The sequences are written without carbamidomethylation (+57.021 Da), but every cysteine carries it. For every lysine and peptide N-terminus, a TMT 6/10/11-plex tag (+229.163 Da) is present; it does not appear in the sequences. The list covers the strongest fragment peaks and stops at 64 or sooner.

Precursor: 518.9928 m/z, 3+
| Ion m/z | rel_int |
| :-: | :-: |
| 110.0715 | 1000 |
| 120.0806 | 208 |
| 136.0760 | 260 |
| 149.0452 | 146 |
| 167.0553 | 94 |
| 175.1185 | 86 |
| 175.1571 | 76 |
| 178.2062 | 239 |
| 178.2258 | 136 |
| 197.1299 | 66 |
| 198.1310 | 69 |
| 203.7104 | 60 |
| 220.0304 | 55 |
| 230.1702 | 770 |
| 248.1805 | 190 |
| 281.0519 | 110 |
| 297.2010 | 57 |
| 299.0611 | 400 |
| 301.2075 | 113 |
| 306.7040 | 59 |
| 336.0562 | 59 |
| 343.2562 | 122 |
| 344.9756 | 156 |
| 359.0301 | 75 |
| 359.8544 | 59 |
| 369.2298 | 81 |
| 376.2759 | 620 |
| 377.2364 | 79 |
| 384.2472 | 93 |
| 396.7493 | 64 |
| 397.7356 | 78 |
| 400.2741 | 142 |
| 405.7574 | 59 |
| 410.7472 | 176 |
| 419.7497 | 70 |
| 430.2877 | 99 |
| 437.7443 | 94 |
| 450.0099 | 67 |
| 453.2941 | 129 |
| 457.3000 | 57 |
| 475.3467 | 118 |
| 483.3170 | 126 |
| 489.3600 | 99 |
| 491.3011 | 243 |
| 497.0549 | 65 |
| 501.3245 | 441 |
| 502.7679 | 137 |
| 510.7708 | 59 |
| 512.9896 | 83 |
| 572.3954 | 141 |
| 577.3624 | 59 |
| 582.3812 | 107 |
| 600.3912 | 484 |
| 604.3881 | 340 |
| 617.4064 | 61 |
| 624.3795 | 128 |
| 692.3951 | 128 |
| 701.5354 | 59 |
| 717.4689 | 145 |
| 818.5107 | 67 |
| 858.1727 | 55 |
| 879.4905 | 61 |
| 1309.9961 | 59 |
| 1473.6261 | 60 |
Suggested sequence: AVTVHTLLDK
P(correct): 0.99
Modifications: only the fixed ones
Formula: C65[13C]8H125N15[15N]2O19
Calculated monoisotopic mass: 1553.9547 Da
Precursor mass error: +1.2 ppm
Explained intensity: 52%
Bonds covered: 9 of 9
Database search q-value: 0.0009
Source protein: Caveolae-associated protein 2 (Cavin2, Q63918)
Taxon: Mus musculus
Order not fixed by the main ion series: none
Ion assignments: [(110.0715, "immonium H"), (230.1702, "intact tag"), (301.2075, "b1"), (369.2298, "b5++"), (376.2759, "y1"), (400.2741, "b2"), (410.7472, "b6-H2O++"), (419.7497, "b6++"), (483.3170, "b3-H2O"), (491.3011, "y2"), (501.3245, "b3"), (512.9896, "precursor-H2O+++"), (572.3954, "a4"), (582.3812, "b4-H2O"), (600.3912, "b4"), (604.3881, "y3"), (717.4689, "y4"), (818.5107, "y5")]

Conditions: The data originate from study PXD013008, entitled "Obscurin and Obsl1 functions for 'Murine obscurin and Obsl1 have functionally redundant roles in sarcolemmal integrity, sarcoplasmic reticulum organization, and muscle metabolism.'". Sample from Mus musculus. Sample conditions: run type: fraction series; material: soleus muscle. The sample was digested using trypsin. Instrument used: LTQ Orbitrap Elite. Fragmentation used: HCD.